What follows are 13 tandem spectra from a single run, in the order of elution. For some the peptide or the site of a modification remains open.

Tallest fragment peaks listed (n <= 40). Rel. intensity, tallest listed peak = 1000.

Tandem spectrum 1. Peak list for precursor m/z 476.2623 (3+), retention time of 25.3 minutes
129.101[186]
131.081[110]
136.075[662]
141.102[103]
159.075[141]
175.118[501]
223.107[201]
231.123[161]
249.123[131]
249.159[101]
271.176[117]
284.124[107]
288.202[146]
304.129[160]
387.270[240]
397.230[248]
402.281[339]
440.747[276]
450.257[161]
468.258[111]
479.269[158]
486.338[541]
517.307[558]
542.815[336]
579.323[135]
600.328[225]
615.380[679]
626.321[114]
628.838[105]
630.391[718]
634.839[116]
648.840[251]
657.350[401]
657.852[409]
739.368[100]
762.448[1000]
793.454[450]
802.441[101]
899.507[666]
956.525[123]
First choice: INDK(+57.02)HFEVVIR
How sure: moderate
Peak identities: 762.448 = y6 | 615.380 = y5 | 899.507 = y7 | 486.338 = y4 | 175.118 = y1 | 657.852 = y10++ isotope | 657.350 = y10++ | 542.815 = y8++ | 648.840 = y10-NH3++ | 387.270 = y3 | 600.328 = y9++ | 450.257 = y7++ | 288.202 = y2 | 271.176 = y2-NH3

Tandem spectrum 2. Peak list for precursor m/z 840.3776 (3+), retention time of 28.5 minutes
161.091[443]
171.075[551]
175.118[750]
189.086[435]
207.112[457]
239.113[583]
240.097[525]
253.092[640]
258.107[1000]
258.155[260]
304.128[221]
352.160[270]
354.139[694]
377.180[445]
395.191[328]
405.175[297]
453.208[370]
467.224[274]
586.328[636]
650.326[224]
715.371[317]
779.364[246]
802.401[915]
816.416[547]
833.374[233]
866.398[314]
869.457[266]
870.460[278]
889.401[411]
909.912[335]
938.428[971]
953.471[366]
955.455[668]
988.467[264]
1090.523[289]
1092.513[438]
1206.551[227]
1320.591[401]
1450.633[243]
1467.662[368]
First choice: TSSFLTHDVFNNH(+15.99)HSESQLM(+15.99)R
How sure: very low
Alternatives: TSSFLTHDVFNNHH(+15.99)SESQLM(+15.99)R (very low)
Peak identities, assuming the first: 258.107 = b3-H2O | 802.401 = y7-CH4SO | 175.118 = y1 | 354.139 = internal THD | 586.328 = y5-CH4SO | 171.075 = b2-H2O | 161.091 = a2 | 1092.513 = y9-CH4SO | 189.086 = b2 | 889.401 = b8 | 1320.591 = y11-CH4SO | 453.208 = internal THDV | 1467.662 = y12-CH4SO | 715.371 = y6-CH4SO | 866.398 = y7 | 405.175 = b4-H2O | 467.224 = internal LTHD | 352.160 = internal HDV | 988.467 = b9 | 258.155 = y2-CH4SO | 779.364 = y6 | 1206.551 = y10-CH4SO | 650.326 = y5

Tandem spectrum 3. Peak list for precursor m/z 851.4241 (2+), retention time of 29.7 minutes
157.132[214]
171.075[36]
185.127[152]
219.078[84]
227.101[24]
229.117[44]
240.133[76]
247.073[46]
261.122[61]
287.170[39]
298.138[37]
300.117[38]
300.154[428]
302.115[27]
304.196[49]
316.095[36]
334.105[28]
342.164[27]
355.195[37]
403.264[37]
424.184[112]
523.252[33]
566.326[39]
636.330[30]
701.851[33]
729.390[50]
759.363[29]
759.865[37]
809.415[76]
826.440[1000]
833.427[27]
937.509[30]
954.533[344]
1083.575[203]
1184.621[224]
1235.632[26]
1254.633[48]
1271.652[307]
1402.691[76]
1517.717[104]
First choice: ALDMSTEKPYYVTR(+28.03)
How sure: high
Intensity explained: 93% | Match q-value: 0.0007
Peak identities: 826.440 = y6 | 300.154 = b3 | 954.533 = y7 | 1271.652 = y10 | 1184.621 = y9 | 157.132 = a2 | 1083.575 = y8 | 185.127 = b2 | 424.184 = internal PYY | 1517.717 = y12 | 219.078 = internal MS | 1402.691 = y11 | 809.415 = y6-NH3 | 261.122 = internal PY | 729.390 = y5 | 304.196 = y2 | 1254.633 = y10-NH3 | 247.073 = internal DM | 229.117 = internal LD | 566.326 = y4 | 287.170 = y2-NH3 | 403.264 = y3 | 759.865 = y12++ isotope | 355.195 = internal EKP | 316.095 = internal DMS-H2O | 523.252 = internal PYYV | 701.851 = y11++ | 636.330 = y10++ | 937.509 = y7-NH3 | 759.363 = y12++ | 334.105 = internal DMS

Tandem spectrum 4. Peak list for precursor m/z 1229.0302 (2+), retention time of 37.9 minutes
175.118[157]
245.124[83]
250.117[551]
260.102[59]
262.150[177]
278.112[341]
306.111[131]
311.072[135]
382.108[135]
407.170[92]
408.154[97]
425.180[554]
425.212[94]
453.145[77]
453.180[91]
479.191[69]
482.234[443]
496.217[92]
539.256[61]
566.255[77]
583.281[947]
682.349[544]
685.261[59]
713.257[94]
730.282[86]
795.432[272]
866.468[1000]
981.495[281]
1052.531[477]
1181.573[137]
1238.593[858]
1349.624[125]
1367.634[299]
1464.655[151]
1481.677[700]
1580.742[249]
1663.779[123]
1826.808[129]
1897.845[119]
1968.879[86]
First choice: NYFAAM(+31.99)M(+15.99)VNEGEADALVTGYSR
How sure: high
Intensity explained: 99% | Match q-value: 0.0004
Peak identities: 866.468 = y8 | 583.281 = y5 | 1238.593 = y12 | 1481.677 = y14 | 425.180 = b3 | 250.117 = a2 | 682.349 = y6 | 1052.531 = y10 | 482.234 = y4 | 278.112 = b2 | 1367.634 = y13 | 981.495 = y9 | 795.432 = y7 | 1580.742 = y15 | 262.150 = y2 | 175.118 = y1 | 1464.655 = y14-NH3 | 1181.573 = y11 | 311.072 = internal M(+31.99)M(+15.99) | 382.108 = internal AM(+31.99)M(+15.99) | 306.111 = internal AAM(+31.99) | 1826.808 = y17-CH4SO | 1349.624 = y13-H2O | 1663.779 = y16-CH4SO | 1897.845 = y18-CH4SO | 408.154 = b3-NH3 | 713.257 = b6-NH3 | 425.212 = y3 | 496.217 = b4 | 407.170 = b3-H2O | 453.180 = internal FAAM(+31.99) | 730.282 = b6 | 1968.879 = y19-CH4SO | 245.124 = y2-NH3 | 566.255 = y5-NH3 | 453.145 = internal AAM(+31.99)M(+15.99) | 479.191 = b4-NH3 | 260.102 = b2-H2O

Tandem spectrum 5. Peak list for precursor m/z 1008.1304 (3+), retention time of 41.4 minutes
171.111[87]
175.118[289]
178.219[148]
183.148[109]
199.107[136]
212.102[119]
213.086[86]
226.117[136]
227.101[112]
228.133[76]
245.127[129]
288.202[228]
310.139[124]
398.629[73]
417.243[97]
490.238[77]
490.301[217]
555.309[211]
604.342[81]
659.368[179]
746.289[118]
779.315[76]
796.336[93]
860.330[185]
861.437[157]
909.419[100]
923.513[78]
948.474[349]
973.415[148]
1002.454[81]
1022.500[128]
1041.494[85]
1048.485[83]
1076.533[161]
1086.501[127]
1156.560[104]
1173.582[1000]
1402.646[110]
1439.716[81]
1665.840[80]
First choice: AFDM(+15.99)HQNLIGLSNYNDPQSW(+15.99)LEEIR
How sure: high
Alternatives: AFDMH(+15.99)QNLIGLSNYNDPQSW(+15.99)LEEIR (very low)
Intensity explained: 67% | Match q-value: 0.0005
Peak identities, assuming the first: 1173.582 = y9 | 948.474 = y7 | 175.118 = y1 | 288.202 = y2 | 860.330 = b7 | 659.368 = y5 | 1076.533 = y8 | 861.437 = y6 | 973.415 = b8 | 226.117 = internal PQ | 1022.500 = b9-CH4SO | 1086.501 = b9 | 746.289 = b6 | 1402.646 = y11 | 1156.560 = y9-NH3 | 909.419 = b8-CH4SO | 417.243 = y3 | 796.336 = b7-CH4SO | 171.111 = internal IG | 213.086 = internal DP | 1002.454 = p-NH3+++ | 228.133 = internal NL

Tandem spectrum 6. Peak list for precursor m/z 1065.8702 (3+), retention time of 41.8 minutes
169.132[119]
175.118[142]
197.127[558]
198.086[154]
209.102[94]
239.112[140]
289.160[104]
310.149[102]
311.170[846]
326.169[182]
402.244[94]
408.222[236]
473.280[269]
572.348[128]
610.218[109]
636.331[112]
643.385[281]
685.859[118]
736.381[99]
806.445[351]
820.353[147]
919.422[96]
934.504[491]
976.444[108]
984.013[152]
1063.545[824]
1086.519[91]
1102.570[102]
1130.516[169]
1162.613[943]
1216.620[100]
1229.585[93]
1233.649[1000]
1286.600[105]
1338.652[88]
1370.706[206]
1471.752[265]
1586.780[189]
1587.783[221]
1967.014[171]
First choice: (+26.02)-IGNPLDENNHVGPLIDTHAVEQYAVALNR
How sure: high
Intensity explained: 91% | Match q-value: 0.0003
Peak identities: 1233.649 = y11 | 1162.613 = y10 | 311.170 = b3 | 1063.545 = y9 | 197.127 = b2 | 934.504 = y8 | 806.445 = y7 | 643.385 = y6 | 473.280 = y4 | 1471.752 = y13 | 408.222 = b4 | 1587.783 = y14 isotope | 1370.706 = y12 | 1586.780 = y14 | 326.169 = internal PLD | 1967.014 = y18 | 1130.516 = b10 | 984.013 = y18++ | 175.118 = y1 | 239.112 = internal TH | 572.348 = y5 | 169.132 = a2 | 685.859 = y12++ | 636.331 = b6 | 1286.600 = b12 | 289.160 = y2 | 310.149 = internal THA | 1216.620 = y11-NH3 | 736.381 = y13++ | 209.102 = internal HA | 402.244 = y3 | 1229.585 = b11

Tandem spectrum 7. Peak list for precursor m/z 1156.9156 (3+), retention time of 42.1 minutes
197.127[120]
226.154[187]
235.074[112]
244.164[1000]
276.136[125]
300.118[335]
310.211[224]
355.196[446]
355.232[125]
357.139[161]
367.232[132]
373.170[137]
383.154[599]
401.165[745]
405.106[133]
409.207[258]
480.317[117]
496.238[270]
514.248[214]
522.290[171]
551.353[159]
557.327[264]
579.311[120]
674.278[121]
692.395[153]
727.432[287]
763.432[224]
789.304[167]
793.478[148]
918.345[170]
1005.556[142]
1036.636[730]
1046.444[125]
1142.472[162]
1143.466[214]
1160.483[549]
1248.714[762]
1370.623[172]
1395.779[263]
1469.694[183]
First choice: (+26.02)-TGDTLC(+57.02)DEKNPIVLESM(+15.99)KFPDPVIGIAIEPK
How sure: high
Intensity explained: 92% | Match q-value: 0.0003
Peak identities: 244.164 = y2 | 1248.714 = y12 | 401.165 = b4 | 1036.636 = y10 | 383.154 = b4-H2O | 1160.483 = b10 | 355.196 = y3-H2O | 300.118 = b3 | 727.432 = y7 | 496.238 = b5-H2O | 557.327 = y5 | 1395.779 = y13 | 409.207 = internal PDPV | 310.211 = internal PIV | 1143.466 = b10-NH3 | 514.248 = b5 | 226.154 = y2-H2O | 1469.694 = b13 | 1370.623 = b12 | 522.290 = internal PDPVI | 918.345 = b8 | 789.304 = b7 | 1142.472 = b10-H2O | 551.353 = internal PVIGIA | 373.170 = a4 | 405.106 = internal C(+57.02)DE | 367.232 = internal PVIG | 1046.444 = b9 | 276.136 = internal M(+15.99)K | 355.232 = internal IGIA | 674.278 = b6 | 579.311 = internal PDPVIG | 197.127 = internal PV | 480.317 = internal PVIGI | 235.074 = internal SM(+15.99)

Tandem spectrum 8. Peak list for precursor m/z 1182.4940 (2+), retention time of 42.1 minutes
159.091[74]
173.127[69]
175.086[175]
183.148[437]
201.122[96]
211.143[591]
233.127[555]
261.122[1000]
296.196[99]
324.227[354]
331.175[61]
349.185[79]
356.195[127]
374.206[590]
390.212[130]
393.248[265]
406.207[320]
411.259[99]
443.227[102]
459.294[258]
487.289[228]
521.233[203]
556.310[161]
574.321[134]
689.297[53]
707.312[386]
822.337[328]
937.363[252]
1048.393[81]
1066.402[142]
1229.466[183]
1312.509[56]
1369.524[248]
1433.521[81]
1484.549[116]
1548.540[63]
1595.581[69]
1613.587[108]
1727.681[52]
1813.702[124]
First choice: YPIISIEDGM(+15.99)YEDDWDGW(+15.99)K
How sure: moderate
Peak identities: 261.122 = b2 | 211.143 = internal PI | 374.206 = b3 | 233.127 = a2 | 183.148 = internal PI-CO | 707.312 = y5 | 324.227 = internal PII | 822.337 = y6 | 406.207 = y3 | 459.294 = a4 | 937.363 = y7 | 1369.524 = y11-CH4SO | 487.289 = b4 | 521.233 = y4 | 1229.466 = y9 | 556.310 = b5-H2O | 1066.402 = y8 | 574.321 = b5 | 356.195 = b3-H2O | 1813.702 = y15-CH4SO | 1484.549 = y12-CH4SO | 1613.587 = y13-CH4SO | 411.259 = internal PIIS | 201.122 = internal IS | 1048.393 = y8-H2O | 1433.521 = y11 | 349.185 = y2 | 159.091 = imm(W) | 173.127 = internal IS-CO | 1548.540 = y12 | 331.175 = y2-H2O | 1312.509 = y10-CH4SO | 689.297 = y5-H2O

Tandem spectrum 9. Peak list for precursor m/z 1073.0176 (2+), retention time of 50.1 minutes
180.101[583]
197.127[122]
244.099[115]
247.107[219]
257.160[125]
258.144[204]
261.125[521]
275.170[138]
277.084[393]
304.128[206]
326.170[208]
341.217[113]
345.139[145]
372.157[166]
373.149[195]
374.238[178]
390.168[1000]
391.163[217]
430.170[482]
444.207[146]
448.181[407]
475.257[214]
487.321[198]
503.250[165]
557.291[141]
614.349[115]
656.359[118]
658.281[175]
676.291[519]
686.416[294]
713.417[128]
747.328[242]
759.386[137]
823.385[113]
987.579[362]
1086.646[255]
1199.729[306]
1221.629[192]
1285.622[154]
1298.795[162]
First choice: (+26.02)-YGGSGLDAISYVIAM(+15.99)EEISK
How sure: low
Peak identities: 676.291 = b7 | 430.170 = b5-H2O | 448.181 = b5 | 747.328 = b8 | 247.107 = b2 | 391.163 = b4 | 304.128 = b3 | 258.144 = internal SGL | 373.149 = b4-H2O | 1221.629 = y11-CH4SO | 658.281 = b7-H2O | 1285.622 = y11 | 759.386 = y7-CH4SO | 823.385 = y7

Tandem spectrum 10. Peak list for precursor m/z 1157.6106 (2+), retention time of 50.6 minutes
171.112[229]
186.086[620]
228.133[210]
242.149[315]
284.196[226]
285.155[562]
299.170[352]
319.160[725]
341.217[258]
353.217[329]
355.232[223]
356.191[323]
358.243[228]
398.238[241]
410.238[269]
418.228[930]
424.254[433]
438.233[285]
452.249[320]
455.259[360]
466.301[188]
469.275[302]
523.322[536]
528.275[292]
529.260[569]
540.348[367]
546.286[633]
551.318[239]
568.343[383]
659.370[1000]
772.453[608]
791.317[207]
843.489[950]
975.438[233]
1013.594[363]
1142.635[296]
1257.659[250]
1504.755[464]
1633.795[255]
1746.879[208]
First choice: LGIGQVIEGW(+3.99)DEGIALLQVGDK
How sure: high
Intensity explained: 81% | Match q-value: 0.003
Peak identities: 659.370 = y6 | 843.489 = y8 | 418.228 = y4 | 319.160 = y3 | 546.286 = y5 | 186.086 = internal GQ | 772.453 = y7 | 529.260 = y5-NH3 | 285.155 = internal GQV | 1504.755 = y14 | 568.343 = b6 | 540.348 = a6 | 1013.594 = y10 | 299.170 = internal IGQ | 356.191 = internal GIGQ | 452.249 = b5-NH3 | 242.149 = internal LQ | 469.275 = b5 | 1142.635 = y11 | 528.275 = y5-H2O | 341.217 = b4 | 1633.795 = y15 | 1257.659 = y12 | 398.238 = internal IGQV | 551.318 = b6-NH3 | 171.112 = b2 | 284.196 = b3 | 355.232 = internal LLQ | 228.133 = internal QV | 1746.879 = y16

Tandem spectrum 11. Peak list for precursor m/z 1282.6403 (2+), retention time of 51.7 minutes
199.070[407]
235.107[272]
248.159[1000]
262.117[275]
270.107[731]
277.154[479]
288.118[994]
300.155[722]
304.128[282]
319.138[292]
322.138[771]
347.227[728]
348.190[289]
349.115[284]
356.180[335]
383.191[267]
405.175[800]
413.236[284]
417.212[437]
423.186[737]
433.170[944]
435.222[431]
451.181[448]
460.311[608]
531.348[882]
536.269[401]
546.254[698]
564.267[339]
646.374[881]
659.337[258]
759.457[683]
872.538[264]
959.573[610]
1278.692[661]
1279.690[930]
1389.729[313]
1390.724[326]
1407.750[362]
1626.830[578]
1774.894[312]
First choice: ESAYLLNFGYQGM(+31.99)VSIIDALVTK
How sure: high
Intensity explained: 88% | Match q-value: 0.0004
Peak identities: 248.159 = y2 | 288.118 = b3 | 433.170 = b4-H2O | 1279.690 = y12 isotope | 531.348 = y5 | 646.374 = y6 | 322.138 = internal SAY | 423.186 = a4 | 270.107 = b3-H2O | 347.227 = y3 | 300.155 = internal IDA | 546.254 = b5-H2O | 759.457 = y7 | 1278.692 = y12 | 959.573 = y9 | 460.311 = y4 | 1626.830 = y15 | 277.154 = internal YL | 451.181 = b4 | 435.222 = internal SAYL | 199.070 = b2-H2O | 536.269 = a5 | 564.267 = b5 | 1390.724 = y13-NH3 isotope | 1389.729 = y13-NH3 | 319.138 = internal NFG | 348.190 = internal AYL | 413.236 = internal IIDA | 349.115 = internal QGM(+31.99) | 304.128 = internal SAY-H2O | 262.117 = internal NF | 235.107 = internal AY | 872.538 = y8 | 659.337 = b6-H2O

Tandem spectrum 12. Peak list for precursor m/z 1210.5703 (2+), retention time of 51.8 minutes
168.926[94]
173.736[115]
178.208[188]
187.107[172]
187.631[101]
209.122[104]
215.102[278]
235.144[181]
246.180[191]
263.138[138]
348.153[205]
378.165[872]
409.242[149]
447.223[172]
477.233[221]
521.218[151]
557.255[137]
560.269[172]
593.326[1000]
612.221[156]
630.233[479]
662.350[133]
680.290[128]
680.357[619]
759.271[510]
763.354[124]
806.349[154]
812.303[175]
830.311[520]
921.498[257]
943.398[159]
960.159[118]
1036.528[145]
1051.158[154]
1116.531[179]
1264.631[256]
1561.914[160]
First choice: DVYVEEALNVLDDLQSPSYVK with an aluminium ion in place of three protons (+23.958 Da); the site is not settled
How sure: high
Peak identities: 593.326 = y5 | 378.165 = b3 | 680.357 = y6 | 830.311 = b7 | 759.271 = b6 | 630.233 = b5 | 215.102 = b2 | 921.498 = y8 | 1264.631 = y11 | 477.233 = b4 | 348.153 = internal PSY | 246.180 = y2 | 235.144 = internal VY-CO | 812.303 = b7-H2O | 187.107 = a2 | 447.223 = internal PSYV | 943.398 = b8 | 612.221 = b5-H2O | 409.242 = y3 | 1036.528 = y9 | 263.138 = internal VY | 662.350 = y6-H2O

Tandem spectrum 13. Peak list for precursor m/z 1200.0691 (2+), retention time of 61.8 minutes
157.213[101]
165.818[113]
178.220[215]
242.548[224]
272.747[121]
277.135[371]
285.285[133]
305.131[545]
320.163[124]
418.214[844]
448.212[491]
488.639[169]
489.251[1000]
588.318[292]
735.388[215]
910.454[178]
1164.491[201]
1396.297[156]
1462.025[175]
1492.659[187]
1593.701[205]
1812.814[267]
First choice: (+26.02)-MFLAVFATSLQEETLEDGSER
How sure: low
Peak identities: 489.251 = b4 | 418.214 = b3 | 305.131 = b2 | 448.212 = y4 | 277.135 = a2 | 588.318 = b5 | 735.388 = b6 | 1593.701 = y14 | 1164.491 = y10 | 1492.659 = y13

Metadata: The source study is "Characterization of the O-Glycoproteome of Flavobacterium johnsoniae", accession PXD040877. Organism of origin: Flavobacterium johnsoniae UW101. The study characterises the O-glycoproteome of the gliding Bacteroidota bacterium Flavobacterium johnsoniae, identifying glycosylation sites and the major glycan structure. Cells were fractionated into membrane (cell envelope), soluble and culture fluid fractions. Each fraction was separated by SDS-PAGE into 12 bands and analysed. Sample details: strain: UW101; material: soluble fraction; extract: SDS-PAGE gel bands, trypsin digest. The sample was digested using trypsin. MS instrument: Orbitrap Fusion Lumos.